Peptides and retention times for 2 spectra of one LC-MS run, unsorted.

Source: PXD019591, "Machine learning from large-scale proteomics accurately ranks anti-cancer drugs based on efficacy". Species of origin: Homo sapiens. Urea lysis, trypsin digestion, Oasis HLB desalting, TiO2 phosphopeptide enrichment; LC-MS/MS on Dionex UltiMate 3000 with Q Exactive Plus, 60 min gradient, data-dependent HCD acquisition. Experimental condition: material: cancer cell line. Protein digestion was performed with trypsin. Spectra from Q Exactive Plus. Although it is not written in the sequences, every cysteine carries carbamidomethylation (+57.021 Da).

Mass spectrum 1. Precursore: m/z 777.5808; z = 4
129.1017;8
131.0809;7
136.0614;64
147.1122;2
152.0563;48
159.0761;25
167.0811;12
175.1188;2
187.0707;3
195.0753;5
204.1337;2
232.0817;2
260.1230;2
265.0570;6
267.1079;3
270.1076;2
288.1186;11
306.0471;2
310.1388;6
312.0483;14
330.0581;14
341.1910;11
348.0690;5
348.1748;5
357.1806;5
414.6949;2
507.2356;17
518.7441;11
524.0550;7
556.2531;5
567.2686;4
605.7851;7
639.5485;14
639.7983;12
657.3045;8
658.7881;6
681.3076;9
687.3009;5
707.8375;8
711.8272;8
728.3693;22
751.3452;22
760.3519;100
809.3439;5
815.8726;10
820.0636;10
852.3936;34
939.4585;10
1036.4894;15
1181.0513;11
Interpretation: TGEPS(ph)PPHDILHEPPDVVS(ph)DDEKDHGK (prob. 0.99)
Explained peaks:
m/z 129.1017: y1-H2O
m/z 131.0809: a2
m/z 147.1122: y1
m/z 159.0761: b2
m/z 204.1337: y2
m/z 260.1230: a3
m/z 270.1076: b3-H2O
m/z 288.1186: b3
m/z 310.1388: int PPD
m/z 341.1910: y3
m/z 348.1748: y6-H2O²⁺
m/z 357.1806: y6²⁺
m/z 414.6949: y7²⁺
m/z 507.2356: b10-H3PO4²⁺
m/z 556.2531: y10-H3PO4²⁺
m/z 605.7851: y11-H3PO4²⁺
m/z 711.8272: y13-H3PO4²⁺
m/z 760.3519: y14-H3PO4²⁺
m/z 809.3439: y14²⁺
m/z 1181.0513: y21-H3PO4²⁺
RT: 42.8 min

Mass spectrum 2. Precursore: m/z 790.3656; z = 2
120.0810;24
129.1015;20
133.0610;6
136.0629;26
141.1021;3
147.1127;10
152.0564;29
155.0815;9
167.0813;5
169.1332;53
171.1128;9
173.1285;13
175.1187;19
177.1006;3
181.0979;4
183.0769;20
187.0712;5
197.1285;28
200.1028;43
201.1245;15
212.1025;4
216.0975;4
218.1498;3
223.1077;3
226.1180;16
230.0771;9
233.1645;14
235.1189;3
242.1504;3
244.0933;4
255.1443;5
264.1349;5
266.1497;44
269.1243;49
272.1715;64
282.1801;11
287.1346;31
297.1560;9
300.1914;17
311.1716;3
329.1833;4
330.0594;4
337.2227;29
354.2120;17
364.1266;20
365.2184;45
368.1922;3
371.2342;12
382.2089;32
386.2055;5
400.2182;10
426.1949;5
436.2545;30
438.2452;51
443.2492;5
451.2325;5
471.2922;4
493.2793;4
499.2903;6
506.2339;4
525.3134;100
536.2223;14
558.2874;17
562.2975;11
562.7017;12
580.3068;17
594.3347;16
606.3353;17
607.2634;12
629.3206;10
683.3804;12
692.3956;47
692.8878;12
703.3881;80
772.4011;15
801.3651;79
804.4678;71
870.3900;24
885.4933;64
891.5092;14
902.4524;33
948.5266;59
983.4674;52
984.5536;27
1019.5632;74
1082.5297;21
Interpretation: AQSLVIS(ph)PPAPS(ph)PR (prob. 0.99)
Explained peaks:
m/z 175.1187: y1
m/z 183.0769: b2-NH3
m/z 200.1028: b2
m/z 255.1443: y2-NH3
m/z 266.1497: int PPA
m/z 269.1243: b3-H2O
m/z 272.1715: y2
m/z 282.1801: int SLV-H2O
m/z 287.1346: b3
m/z 300.1914: int SLV
m/z 311.1716: int QSL-H2O
m/z 329.1833: int QSL
m/z 382.2089: b4-H2O
m/z 400.2182: b4
m/z 438.2452: y4-H3PO4
m/z 471.2922: a5
m/z 499.2903: b5
m/z 536.2223: y4
m/z 606.3353: y6-H3PO4
m/z 607.2634: y5
m/z 703.3881: y7-H3PO4
m/z 801.3651: y7
m/z 870.3900: y8-H3PO4
m/z 983.4674: y9-H3PO4
m/z 1082.5297: y10-H3PO4
RT: 54.9 min